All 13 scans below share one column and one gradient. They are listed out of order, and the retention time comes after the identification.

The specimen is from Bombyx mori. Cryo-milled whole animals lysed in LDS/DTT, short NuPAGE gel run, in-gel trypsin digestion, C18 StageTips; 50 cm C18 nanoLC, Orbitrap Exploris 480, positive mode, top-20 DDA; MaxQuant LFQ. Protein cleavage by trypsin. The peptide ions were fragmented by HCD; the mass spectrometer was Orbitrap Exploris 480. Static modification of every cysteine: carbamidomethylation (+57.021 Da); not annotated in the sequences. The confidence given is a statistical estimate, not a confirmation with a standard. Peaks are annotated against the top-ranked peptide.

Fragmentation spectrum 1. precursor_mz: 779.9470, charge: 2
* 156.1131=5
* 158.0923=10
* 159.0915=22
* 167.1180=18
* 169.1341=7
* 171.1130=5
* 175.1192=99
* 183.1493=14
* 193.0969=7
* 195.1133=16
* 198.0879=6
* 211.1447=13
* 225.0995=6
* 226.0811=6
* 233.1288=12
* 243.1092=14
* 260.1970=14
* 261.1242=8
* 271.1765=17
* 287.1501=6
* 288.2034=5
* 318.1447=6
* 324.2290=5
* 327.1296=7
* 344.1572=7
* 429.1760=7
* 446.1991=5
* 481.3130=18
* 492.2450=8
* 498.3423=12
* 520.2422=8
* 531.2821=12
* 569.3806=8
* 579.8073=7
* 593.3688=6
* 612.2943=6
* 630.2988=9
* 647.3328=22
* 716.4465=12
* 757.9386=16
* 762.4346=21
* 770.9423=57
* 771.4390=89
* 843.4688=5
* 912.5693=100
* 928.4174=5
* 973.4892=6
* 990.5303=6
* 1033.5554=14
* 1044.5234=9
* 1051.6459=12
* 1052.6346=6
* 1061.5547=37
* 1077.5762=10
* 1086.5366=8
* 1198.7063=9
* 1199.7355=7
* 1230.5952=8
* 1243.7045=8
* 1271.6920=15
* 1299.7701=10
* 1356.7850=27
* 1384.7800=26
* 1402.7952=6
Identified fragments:
ion	m/z
y_1 +R	175.1192
y_2 +L	288.2034
y_4 +PL	498.3423
y_5 +A	569.3806
y_6 +F	716.4465
y_8 +PV	912.5693
b_2 +QN	243.1092
b_3 +T	344.1572
b_5 +FR	647.3328
b_9	1061.5547
b_9^2+	531.2821
b_10^2+ +P	579.8073
b_11 +L	1271.6920
b_12 +L	1384.7800
y_1-17	158.0923
y_2-17	271.1765
y_4-17	481.3130
y_9-17	1051.6459
y_10-17	1198.7063
y_11-17	1299.7701
b_2-18	225.0995
b_2-17	226.0811
b_3-17	327.1296
b_5-17	630.2988
b_8-17	973.4892
b_9-17	1044.5234
a_9	1033.5554
a_11	1243.7045
a_12	1356.7850
prec-18^2+	770.9423
prec-17^2+	771.4390
int(PL-28)	183.1493
int(PL)	211.1447
int(PLL)	324.2290
ID: QNTFRPVFAPLLR
Conf.: very strong
Other candidates: n/a
Eluted at 97.4 min

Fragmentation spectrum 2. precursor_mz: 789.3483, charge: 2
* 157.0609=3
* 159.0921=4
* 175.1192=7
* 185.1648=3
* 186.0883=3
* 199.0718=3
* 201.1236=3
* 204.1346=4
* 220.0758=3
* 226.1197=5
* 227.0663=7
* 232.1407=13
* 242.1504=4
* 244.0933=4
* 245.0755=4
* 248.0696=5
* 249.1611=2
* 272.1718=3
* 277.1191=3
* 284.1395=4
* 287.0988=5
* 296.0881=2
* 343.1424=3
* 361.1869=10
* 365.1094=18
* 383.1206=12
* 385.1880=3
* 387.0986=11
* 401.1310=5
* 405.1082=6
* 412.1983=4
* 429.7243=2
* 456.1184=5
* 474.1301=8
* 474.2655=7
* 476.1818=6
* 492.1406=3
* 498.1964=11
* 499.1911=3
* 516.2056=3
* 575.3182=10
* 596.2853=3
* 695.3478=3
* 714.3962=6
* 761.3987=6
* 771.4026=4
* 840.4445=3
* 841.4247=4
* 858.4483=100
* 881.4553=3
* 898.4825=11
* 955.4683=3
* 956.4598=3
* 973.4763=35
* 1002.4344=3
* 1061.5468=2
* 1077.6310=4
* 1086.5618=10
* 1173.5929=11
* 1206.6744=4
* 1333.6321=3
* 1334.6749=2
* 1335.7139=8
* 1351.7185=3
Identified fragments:
ion	m/z
y_1 +R	175.1192
y_2 +G	232.1407
y_3 +E	361.1869
y_4 +I	474.2655
y_5 +T	575.3182
y_6 +W	761.3987
y_7 +P	858.4483
y_7^2+	429.7243
y_8 +D	973.4763
y_9 +I	1086.5618
y_10 +S	1173.5929
y_11 +C	1333.6321
b_2 +ED	245.0755
b_3 +C	405.1082
b_4 +S	492.1406
y_7-18	840.4445
y_7-17	841.4247
y_8-18	955.4683
b_2-18	227.0663
b_3-18	387.0986
b_4-18	474.1301
int(SI)	201.1236
int(CS-28)	220.0758
int(CS)	248.0696
int(PW)	284.1395
int(PWT)	385.1880
int(DCSI)	476.1818
imm W	159.0921
ID: EDCSIDPWTIEGR
Conf.: very strong
Other candidates: n/a
Eluted at 86.4 min

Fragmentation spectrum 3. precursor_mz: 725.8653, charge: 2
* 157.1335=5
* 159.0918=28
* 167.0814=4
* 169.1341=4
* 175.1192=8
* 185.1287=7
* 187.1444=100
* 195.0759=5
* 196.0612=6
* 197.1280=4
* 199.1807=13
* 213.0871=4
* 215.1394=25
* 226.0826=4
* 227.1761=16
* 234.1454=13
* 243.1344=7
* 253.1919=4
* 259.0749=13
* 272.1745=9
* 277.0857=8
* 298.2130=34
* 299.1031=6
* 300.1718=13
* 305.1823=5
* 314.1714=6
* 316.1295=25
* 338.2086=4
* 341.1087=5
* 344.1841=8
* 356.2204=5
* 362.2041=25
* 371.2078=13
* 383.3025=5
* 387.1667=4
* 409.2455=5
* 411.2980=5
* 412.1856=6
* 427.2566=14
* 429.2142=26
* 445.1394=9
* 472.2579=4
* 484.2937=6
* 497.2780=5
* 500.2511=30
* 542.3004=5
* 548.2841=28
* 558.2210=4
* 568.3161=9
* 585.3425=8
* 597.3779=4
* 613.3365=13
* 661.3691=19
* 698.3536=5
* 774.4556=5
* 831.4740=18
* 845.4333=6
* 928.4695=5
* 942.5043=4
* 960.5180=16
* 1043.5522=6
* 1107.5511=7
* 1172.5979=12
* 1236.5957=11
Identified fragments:
ion	m/z
y_2 +SK	234.1454
y_3 +A	305.1823
y_4 +G	362.2041
y_5 +W	548.2841
y_6 +L	661.3691
y_7 +L	774.4556
y_8 +G	831.4740
y_9 +E	960.5180
y_10 +M[Oxidation]	1107.5511
y_11 +E	1236.5957
b_2 +TI	215.1394
b_3 +E	344.1841
y_9-18	942.5043
y_10-64	1043.5522
y_11-64	1172.5979
b_2-18	197.1280
a_2	187.1444
int(LL-28)	199.1807
int(LL)	227.1761
int(IE)	243.1344
int(EM[Oxidation]-18)	259.0749
int(LW-28)	272.1745
int(EM[Oxidation])	277.0857
int(LW)	300.1718
imm W	159.0918
ID: TIEM[Oxidation]EGLLWGASK
Conf.: very strong
Other candidates: n/a
Eluted at 86.8 min

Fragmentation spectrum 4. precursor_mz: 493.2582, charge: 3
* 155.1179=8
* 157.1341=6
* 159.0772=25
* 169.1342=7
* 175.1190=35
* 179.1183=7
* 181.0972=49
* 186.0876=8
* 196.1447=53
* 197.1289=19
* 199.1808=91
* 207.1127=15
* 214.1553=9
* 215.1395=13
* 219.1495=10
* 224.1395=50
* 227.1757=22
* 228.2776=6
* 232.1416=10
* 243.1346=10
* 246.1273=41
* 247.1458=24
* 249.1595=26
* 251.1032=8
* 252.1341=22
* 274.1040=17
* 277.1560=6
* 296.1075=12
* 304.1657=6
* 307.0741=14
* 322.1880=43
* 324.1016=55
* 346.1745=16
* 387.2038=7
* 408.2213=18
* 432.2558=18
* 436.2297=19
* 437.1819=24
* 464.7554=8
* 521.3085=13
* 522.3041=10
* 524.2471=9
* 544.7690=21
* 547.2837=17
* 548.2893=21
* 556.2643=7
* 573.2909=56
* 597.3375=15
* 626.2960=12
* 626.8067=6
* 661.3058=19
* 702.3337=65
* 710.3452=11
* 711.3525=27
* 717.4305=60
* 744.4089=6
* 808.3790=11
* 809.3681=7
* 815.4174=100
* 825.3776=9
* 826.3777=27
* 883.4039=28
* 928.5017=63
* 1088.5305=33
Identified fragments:
ion	m/z
y_1 +R	175.1190
y_2 +F	322.1880
y_3 +N	436.2297
y_4 +H	573.2909
y_5 +E	702.3337
y_6 +L	815.4174
y_7 +I	928.5017
y_7^2+	464.7554
y_8 +C	1088.5305
y_8^2+	544.7690
y_9^2+ +Y	626.2960
b_2 +IL	227.1757
y_4-17	556.2643
a_2	199.1808
int(CIL)	387.2038
ID: ILYCILEHNFR
Conf.: very strong
Other candidates: n/a
Eluted at 86.6 min

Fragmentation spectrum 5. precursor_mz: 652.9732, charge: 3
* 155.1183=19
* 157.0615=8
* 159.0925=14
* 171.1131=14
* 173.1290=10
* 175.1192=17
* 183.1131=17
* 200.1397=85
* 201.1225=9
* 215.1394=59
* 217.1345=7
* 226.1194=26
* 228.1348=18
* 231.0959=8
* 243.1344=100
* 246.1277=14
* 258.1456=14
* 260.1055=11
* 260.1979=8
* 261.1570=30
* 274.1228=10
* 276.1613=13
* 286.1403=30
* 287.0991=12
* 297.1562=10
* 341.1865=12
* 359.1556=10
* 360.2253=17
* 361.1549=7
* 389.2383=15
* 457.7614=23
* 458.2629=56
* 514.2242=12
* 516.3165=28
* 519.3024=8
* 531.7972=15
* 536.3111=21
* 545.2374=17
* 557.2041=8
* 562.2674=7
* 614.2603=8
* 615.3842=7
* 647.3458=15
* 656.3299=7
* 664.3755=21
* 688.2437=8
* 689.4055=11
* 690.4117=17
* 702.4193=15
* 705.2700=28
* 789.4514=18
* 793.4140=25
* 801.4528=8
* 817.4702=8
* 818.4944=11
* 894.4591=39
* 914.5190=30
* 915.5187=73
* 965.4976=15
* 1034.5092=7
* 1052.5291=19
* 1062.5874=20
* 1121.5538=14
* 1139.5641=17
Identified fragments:
ion	m/z
y_3 +LEK	389.2383
y_4 +F	536.3111
y_5 +Q	664.3755
y_6 +E	793.4140
y_7 +T	894.4591
y_8 +A	965.4976
y_9 +S	1052.5291
y_10 +S	1139.5641
b_2 +LG	171.1131
b_3 +D	286.1403
b_5 +MQ	545.2374
b_6 +C	705.2700
y_5-17	647.3458
y_9-18	1034.5092
y_10-18	1121.5538
b_6-17	688.2437
a_3	258.1456
int(TEQ)	359.1556
int(CLS)	361.1549
ID: LGDMQCLSSATEQFLEK
Conf.: very strong
Other candidates: n/a
Eluted at 100.9 min

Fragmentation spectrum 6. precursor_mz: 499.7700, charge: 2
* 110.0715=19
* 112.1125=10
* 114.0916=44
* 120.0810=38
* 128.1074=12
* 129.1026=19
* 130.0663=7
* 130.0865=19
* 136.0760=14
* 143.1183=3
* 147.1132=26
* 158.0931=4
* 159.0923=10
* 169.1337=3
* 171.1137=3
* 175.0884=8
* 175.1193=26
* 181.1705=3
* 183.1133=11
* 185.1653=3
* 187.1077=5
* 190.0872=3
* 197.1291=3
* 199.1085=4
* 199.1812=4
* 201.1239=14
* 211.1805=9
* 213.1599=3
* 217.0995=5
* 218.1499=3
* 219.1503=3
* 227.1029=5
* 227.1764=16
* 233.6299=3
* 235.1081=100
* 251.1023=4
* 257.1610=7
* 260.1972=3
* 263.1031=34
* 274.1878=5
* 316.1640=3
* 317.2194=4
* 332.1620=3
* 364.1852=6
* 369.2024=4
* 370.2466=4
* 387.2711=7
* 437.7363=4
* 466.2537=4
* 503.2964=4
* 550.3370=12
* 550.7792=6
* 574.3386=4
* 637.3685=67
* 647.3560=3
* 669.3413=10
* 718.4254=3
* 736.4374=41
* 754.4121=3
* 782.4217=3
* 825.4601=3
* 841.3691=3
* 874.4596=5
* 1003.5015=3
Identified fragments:
ion	m/z
y_1 +R	175.1193
y_2 +V	274.1878
y_3 +L	387.2711
y_4 +Y	550.3370
y_5 +S	637.3685
y_6 +V	736.4374
b_2 +DF	263.1031
y_1-17	158.0931
y_2-17	257.1610
y_3-17	370.2466
y_6-18	718.4254
a_2	235.1081
int(LV-28)	185.1653
int(VS)	187.1077
int(LV)	213.1599
int(SY)	251.1023
int(SYL)	364.1852
imm F	120.0810
imm Y	136.0760
ID: DFVSYLVR
Conf.: very strong
Other candidates: n/a
Eluted at 96.4 min

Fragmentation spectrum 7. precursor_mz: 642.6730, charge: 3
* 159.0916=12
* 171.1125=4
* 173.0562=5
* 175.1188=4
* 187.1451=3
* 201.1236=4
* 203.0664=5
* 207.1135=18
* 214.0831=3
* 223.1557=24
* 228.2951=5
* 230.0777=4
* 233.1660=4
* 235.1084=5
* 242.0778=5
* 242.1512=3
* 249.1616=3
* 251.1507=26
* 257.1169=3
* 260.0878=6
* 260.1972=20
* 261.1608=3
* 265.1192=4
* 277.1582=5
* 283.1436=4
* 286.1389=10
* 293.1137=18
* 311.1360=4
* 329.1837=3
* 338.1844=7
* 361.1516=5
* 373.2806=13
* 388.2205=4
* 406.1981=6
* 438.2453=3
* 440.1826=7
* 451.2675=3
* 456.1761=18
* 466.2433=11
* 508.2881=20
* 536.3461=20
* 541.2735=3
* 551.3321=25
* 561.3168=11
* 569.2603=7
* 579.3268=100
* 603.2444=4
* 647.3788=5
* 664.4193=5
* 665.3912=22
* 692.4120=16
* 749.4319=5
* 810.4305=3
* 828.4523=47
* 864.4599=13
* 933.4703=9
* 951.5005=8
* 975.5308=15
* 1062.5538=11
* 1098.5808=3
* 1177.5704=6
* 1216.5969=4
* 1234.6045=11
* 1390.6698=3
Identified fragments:
ion	m/z
y_2 +LK	260.1972
y_3 +L	373.2806
y_3^2+	187.1451
y_4 +Y	536.3461
y_5 +E	665.3912
y_6 +Y	828.4523
y_7 +F	975.5308
y_8 +S	1062.5538
y_9 +D	1177.5704
y_10 +G	1234.6045
b_2 +HI	251.1507
b_3 +S	338.1844
b_4 +L	451.2675
b_5 +G	508.2881
b_6 +A	579.3268
b_7 +L	692.4120
b_8 +G	749.4319
b_9 +D	864.4599
b_10 +S	951.5005
b_13 +FYE	1390.6698
y_5-18	647.3788
y_10-18	1216.5969
b_6-18	561.3168
a_2	223.1557
a_6	551.3321
a_7	664.4193
int(LG)	171.1125
int(GD)	173.0562
int(IS)	201.1236
int(DS)	203.0664
int(SF-28)	207.1135
int(SF)	235.1084
int(GDS-18)	242.0778
int(LGA)	242.1512
int(GDS)	260.0878
int(YE-28)	265.1192
int(LGD)	286.1389
int(YE)	293.1137
int(SLGA)	329.1837
int(EYL)	406.1981
int(FYE)	440.1826
int(YEY)	456.1761
int(YEYL)	569.2603
int(FYEY)	603.2444
ID: HISLGALGDSFYEYLLK
Conf.: very strong
Other candidates: n/a
Eluted at 113.1 min

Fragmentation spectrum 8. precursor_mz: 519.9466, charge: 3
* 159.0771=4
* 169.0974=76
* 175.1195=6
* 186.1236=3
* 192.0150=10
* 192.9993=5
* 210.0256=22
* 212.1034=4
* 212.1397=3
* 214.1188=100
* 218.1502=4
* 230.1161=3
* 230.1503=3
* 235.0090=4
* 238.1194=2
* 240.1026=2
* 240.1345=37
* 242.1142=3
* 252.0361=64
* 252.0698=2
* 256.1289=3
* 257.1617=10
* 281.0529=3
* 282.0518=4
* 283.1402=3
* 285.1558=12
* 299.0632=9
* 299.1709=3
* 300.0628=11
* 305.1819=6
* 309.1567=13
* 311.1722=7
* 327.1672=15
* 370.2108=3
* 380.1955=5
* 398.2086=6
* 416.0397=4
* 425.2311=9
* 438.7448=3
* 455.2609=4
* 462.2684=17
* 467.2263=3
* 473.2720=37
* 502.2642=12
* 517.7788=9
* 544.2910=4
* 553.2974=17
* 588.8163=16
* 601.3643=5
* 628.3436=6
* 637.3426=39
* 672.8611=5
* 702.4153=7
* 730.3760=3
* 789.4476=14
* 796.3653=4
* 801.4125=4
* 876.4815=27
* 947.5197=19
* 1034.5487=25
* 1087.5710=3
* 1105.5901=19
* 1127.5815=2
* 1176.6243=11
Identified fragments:
ion	m/z
y_2 +AK	218.1502
y_3 +S	305.1819
y_5 +PA	473.2720
y_6 +K	601.3643
y_7 +T	702.4153
y_8 +S	789.4476
y_9 +S	876.4815
y_9^2+	438.7448
y_10 +A	947.5197
y_11 +S	1034.5487
y_11^2+	517.7788
y_12 +A	1105.5901
y_12^2+	553.2974
y_13 +A	1176.6243
y_13^2+	588.8163
y_14^2+ +P	637.3426
y_15^2+ +A	672.8611
b_3 +AAA	214.1188
b_4 +A	285.1558
y_5-18	455.2609
y_12-18	1087.5710
y_12-18^2+	544.2910
a_3	186.1236
a_4	257.1617
int(AS)	159.0771
int(AP)	169.0974
int(AAS-18)	212.1034
int(TK-18)	212.1397
int(AAS)	230.1161
int(TK)	230.1503
int(PAS-18)	238.1194
int(AAP)	240.1345
int(PAS)	256.1289
int(AAAP)	311.1722
int(PAAS)	327.1672
ID: AAAAPAASASSTKPASAK
Conf.: very strong
Other candidates: n/a
Eluted at 24.3 min

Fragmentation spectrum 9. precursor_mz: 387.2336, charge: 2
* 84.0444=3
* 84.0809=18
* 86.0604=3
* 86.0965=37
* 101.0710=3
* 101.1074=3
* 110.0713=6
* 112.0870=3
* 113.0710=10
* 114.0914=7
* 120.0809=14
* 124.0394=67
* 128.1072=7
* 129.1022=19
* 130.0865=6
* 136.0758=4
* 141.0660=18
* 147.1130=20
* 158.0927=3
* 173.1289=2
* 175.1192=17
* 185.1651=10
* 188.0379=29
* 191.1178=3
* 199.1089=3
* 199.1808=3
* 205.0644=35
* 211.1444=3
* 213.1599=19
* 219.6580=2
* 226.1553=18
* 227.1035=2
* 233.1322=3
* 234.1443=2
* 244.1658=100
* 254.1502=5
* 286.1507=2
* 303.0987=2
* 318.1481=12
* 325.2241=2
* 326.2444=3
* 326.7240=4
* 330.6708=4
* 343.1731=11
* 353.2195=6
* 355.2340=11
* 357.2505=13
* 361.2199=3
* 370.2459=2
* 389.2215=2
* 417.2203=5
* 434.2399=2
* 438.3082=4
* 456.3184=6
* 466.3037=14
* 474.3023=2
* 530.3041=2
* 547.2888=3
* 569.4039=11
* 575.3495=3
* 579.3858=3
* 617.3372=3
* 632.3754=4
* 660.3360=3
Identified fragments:
ion	m/z
y_1 +K	147.1130
y_2 +P	244.1658
y_3 +I	357.2505
y_4 +V	456.3184
y_5 +I	569.4039
b_2 +GM[Oxidation]	205.0644
b_3 +I	318.1481
b_4 +V	417.2203
b_5 +I	530.3041
y_1-18	129.1022
y_1-17	130.0865
y_2-18	226.1553
y_4-18	438.3082
b_2-64	141.0660
b_3-64	254.1502
b_4-64	353.2195
b_5-64	466.3037
a_4	389.2215
prec-64^2+	355.2340
int(IVI)	326.2444
imm K-17	84.0809
imm L/I	86.0965
imm K	101.1074
ID: GM[Oxidation]IVIPK
Conf.: very strong
Other candidates: n/a
Eluted at 54.5 min

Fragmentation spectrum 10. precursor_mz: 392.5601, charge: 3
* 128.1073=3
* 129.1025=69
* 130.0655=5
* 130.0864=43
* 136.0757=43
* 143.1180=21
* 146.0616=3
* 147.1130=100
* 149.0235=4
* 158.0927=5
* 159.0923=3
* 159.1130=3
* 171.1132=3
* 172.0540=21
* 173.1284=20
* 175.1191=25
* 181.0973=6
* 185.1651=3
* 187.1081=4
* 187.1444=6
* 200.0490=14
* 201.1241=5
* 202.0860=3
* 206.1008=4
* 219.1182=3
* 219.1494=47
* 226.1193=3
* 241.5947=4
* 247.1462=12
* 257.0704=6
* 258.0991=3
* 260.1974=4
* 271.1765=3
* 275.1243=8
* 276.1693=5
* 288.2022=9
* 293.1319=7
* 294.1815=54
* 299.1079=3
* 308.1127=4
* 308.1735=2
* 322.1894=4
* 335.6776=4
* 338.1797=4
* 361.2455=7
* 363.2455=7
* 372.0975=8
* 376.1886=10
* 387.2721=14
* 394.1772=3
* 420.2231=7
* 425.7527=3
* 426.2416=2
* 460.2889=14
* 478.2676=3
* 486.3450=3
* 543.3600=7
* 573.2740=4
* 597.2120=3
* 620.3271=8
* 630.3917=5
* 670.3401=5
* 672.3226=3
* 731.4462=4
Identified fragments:
ion	m/z
y_1 +R	175.1191
y_2 +L	288.2022
y_3 +V	387.2721
y_4 +V	486.3450
y_5 +G	543.3600
y_6 +S	630.3917
y_7 +T	731.4462
b_2 +GL	171.1132
b_3 +H	308.1735
y_1-17	158.0927
y_2-17	271.1765
y_8-18^2+	425.7527
y_8-17^2+	426.2416
b_7-18	672.3226
a_2	143.1180
ID: GLHHTSGVVLR
Conf.: very strong
Other candidates: n/a
Eluted at 31.3 min

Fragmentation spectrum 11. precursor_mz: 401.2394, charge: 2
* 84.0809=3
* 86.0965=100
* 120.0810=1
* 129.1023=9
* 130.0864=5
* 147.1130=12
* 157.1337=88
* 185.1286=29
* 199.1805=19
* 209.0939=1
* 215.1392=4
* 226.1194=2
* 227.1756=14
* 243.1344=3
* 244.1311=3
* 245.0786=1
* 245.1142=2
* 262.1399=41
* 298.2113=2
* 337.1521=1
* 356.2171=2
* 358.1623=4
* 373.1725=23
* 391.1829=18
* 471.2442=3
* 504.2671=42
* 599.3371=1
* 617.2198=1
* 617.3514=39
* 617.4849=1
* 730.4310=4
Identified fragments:
ion	m/z
y_1 +K	147.1130
y_2 +D	262.1399
y_3 +E	391.1829
y_4 +L	504.2671
y_5 +I	617.3514
y_6 +L	730.4310
b_2 +AL	185.1286
b_3 +I	298.2113
y_1-18	129.1023
y_1-17	130.0864
y_2-18	244.1311
y_2-17	245.1142
y_3-18	373.1725
y_5-18	599.3371
a_2	157.1337
int(LI-28)	199.1805
int(LE-28)	215.1392
int(LI)	227.1756
int(LE)	243.1344
int(ED)	245.0786
int(ILE)	356.2171
int(LED)	358.1623
int(ILED)	471.2442
imm K-17	84.0809
imm L/I	86.0965
ID: ALILEDK
Conf.: very strong
Other candidates: n/a
Eluted at 55.8 min

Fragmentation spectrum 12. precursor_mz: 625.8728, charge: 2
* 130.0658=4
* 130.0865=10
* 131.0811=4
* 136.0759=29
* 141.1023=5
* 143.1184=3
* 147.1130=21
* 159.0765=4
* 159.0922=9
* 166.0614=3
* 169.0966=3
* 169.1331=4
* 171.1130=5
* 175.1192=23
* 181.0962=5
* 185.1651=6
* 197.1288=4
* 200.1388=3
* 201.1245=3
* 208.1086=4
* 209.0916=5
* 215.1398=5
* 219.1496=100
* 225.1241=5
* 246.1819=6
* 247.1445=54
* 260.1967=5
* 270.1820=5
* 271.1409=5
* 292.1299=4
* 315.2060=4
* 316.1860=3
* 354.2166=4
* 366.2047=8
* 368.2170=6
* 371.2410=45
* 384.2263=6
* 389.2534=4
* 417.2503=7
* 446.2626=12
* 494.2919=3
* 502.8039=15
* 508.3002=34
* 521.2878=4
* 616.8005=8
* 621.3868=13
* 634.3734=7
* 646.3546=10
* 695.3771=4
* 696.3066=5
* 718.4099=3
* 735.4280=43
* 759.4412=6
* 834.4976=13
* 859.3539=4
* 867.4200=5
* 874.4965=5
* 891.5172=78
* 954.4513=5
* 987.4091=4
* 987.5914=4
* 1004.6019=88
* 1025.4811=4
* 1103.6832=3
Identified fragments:
ion	m/z
y_1 +R	175.1192
y_3 +PV	371.2410
y_4 +H	508.3002
y_5 +I	621.3868
y_6 +N	735.4280
y_6^2+	368.2170
y_7 +V	834.4976
y_8 +G	891.5172
y_8^2+	446.2626
y_9 +L	1004.6019
y_9^2+	502.8039
b_2 +FV	247.1445
b_4 +LG	417.2503
y_3-17	354.2166
y_8-17	874.4965
y_9-17^2+	494.2919
a_2	219.1496
a_4	389.2534
int(LG-28)	143.1184
int(PV-28)	169.1331
int(LG)	171.1130
int(PV)	197.1288
int(VLG)	270.1820
int(GVN)	271.1409
int(LGVN)	384.2263
ID: FVLGVNIHPVR
Conf.: very strong
Other candidates: n/a
Eluted at 84.4 min

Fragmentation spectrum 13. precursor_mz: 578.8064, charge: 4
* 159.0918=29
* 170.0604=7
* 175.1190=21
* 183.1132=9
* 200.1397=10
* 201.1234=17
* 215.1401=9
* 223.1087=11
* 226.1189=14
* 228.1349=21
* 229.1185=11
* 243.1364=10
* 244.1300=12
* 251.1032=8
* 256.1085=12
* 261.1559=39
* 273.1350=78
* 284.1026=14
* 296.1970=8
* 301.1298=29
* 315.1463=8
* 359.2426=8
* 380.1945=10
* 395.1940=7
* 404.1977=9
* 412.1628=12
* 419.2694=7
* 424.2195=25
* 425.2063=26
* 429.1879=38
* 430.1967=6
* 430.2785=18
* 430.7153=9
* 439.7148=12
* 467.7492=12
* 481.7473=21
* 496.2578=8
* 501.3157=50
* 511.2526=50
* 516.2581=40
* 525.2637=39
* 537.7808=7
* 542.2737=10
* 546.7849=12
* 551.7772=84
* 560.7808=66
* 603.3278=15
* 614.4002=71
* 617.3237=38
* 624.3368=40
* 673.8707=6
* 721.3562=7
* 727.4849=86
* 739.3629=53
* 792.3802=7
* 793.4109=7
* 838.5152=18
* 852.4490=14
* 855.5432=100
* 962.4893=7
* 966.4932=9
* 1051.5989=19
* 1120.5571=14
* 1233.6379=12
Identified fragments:
ion	m/z
y_2 +NK	261.1559
y_3 +Y	424.2195
y_4 +S	511.2526
y_5 +L	624.3368
y_6 +D	739.3629
y_7 +L	852.4490
y_8 +N	966.4932
b_2 +IE	243.1364
b_3 +H	380.1945
b_7	792.3802
b_8^2+ +G	425.2063
b_9 +L	962.4893
b_9^2+	481.7473
b_10^2+ +S	525.2637
b_11 +A	1120.5571
b_11^2+	560.7808
b_12 +L	1233.6379
b_12^2+	617.3237
b_13^2+ +L	673.8707
y_2-17	244.1300
y_6-18	721.3562
b_10-18^2+	516.2581
b_11-18^2+	551.7772
a_2	215.1401
int(LS-18)	183.1132
int(LN-28)	200.1397
int(LS)	201.1234
int(SY-28)	223.1087
int(LN)	228.1349
int(LD)	229.1185
int(SY)	251.1032
ID: IEHGAFHGLSALLNLDLSYNK
Conf.: very strong
Other candidates: n/a
Probable co-eluting peptide: NWQLLAAALR, 2+, precursor 578.33. Ions: y_1 175.1190, b_2 301.1298, y_3 359.2426, b_3 429.1879, y_4 430.2785, y_5 501.3157, b_4 542.2737, y_6 614.4002, y_7 727.4849, y_8 855.5432
Eluted at 106.1 min